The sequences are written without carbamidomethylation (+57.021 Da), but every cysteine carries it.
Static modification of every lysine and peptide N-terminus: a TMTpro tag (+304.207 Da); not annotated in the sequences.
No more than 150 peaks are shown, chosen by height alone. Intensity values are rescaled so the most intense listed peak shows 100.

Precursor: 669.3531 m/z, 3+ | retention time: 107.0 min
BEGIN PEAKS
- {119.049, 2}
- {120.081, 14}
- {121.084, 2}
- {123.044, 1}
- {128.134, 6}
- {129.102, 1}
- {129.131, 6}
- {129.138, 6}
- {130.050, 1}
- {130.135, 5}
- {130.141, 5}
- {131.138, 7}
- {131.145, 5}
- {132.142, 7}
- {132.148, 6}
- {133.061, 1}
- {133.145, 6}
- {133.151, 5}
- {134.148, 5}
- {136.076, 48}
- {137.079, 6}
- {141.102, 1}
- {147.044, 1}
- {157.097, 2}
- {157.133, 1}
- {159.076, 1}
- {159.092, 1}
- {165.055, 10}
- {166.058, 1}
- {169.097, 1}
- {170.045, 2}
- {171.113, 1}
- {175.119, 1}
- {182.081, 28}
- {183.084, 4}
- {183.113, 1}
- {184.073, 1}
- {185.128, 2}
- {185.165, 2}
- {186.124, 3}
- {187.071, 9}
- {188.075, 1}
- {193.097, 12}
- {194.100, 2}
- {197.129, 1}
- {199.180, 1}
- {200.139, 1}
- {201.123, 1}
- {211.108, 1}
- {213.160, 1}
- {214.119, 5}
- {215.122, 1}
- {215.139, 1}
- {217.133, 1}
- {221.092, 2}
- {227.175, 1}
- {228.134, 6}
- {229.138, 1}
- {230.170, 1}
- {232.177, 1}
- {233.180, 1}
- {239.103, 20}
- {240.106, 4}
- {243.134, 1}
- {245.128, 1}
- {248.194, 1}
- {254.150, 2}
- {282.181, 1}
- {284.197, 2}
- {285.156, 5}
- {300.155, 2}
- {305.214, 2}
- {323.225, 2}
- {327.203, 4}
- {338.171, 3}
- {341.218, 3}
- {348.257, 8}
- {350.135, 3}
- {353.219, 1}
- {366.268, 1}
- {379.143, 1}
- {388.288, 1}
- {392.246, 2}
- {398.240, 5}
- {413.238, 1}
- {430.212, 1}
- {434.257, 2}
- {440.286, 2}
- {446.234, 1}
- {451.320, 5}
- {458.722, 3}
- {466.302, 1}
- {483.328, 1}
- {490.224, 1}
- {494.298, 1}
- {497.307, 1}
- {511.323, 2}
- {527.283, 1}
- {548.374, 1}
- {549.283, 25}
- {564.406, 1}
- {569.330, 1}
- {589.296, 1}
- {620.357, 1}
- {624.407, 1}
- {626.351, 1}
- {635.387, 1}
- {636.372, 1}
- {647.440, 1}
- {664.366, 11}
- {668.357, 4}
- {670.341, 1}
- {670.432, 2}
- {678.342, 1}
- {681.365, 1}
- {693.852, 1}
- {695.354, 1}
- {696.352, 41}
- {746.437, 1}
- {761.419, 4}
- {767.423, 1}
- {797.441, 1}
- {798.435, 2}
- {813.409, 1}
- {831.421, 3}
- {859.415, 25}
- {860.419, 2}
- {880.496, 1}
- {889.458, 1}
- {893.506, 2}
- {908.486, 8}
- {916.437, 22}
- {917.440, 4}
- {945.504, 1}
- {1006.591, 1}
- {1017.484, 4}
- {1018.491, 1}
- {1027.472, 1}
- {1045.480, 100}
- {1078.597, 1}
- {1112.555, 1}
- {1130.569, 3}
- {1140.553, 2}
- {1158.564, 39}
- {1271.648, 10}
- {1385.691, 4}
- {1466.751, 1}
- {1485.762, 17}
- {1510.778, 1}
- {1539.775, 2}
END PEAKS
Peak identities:
m/z 120.081: F immonium
m/z 121.084: F immonium+i
m/z 128.134: reporter
m/z 129.102: internal VG-28
m/z 129.131: reporter
m/z 129.138: reporter
m/z 130.135: reporter
m/z 130.141: reporter
m/z 131.138: reporter
m/z 131.145: reporter
m/z 132.142: reporter
m/z 132.148: reporter
m/z 133.145: reporter
m/z 133.151: reporter
m/z 134.148: reporter
m/z 136.076: Y immonium
m/z 137.079: Y immonium+i
m/z 157.097: internal VG
m/z 157.133: internal AI-28
m/z 159.076: internal GE-28
m/z 171.113: internal VA
m/z 182.081: y1
m/z 183.084: y1+i
m/z 185.128: internal AI
m/z 185.165: internal IV-28
m/z 186.124: internal NV-28
m/z 187.071: internal GE
m/z 188.075: internal GE+i
m/z 199.180: internal IL-28
m/z 200.139: internal LN-28
m/z 213.160: internal IV
m/z 214.119: internal NV
m/z 215.122: internal NV+i
m/z 215.139: internal EI-28
m/z 221.092: y2-18
m/z 227.175: internal IL
m/z 228.134: internal LN
m/z 229.138: internal LN+i
m/z 239.103: y2
m/z 240.106: y2+i
m/z 243.134: internal EI
m/z 284.197: internal VAI
m/z 285.156: internal NVA
m/z 300.155: internal GEI
m/z 305.214: intact tag
m/z 327.203: internal LNV
m/z 338.171: y3
m/z 341.218: internal ILN
m/z 350.135: internal YGE
m/z 398.240: internal LNVA
m/z 413.238: internal GEIL
m/z 434.257: b1
m/z 440.286: internal ILNV
m/z 549.283: b2
m/z 678.342: b3-18
m/z 696.352: b3
m/z 831.421: a4
m/z 859.415: b4
m/z 860.419: b4+i
m/z 916.437: b5
m/z 917.440: b5+i
m/z 1017.484: a6
m/z 1018.491: a6+i
m/z 1027.472: b6-18
m/z 1045.480: b6
m/z 1130.569: a7
m/z 1140.553: b7-18
m/z 1158.564: b7
m/z 1271.648: b8
m/z 1385.691: b9
m/z 1466.751: b10-18
Peptide call: EDFYGEILNVAIVGY
Posterior probability: 99%
Modifications: only the fixed ones | Precursor error: +0.3 ppm | Observed mass: 2005.037 Da | Cleavage: one end was not made by the enzyme | Residues whose order the peaks leave open: V10-I12

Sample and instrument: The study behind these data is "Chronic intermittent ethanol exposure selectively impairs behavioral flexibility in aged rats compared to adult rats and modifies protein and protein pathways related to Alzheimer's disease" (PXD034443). Taxonomy: Rattus norvegicus. Recorded for this sample: material: hippocampus; time: aged (70 weeks old at start); tmt mix: ethanol gavage and water gavage rats; fraction: 1. Enzyme used for proteolysis: trypsin. Measured on Q Exactive HF.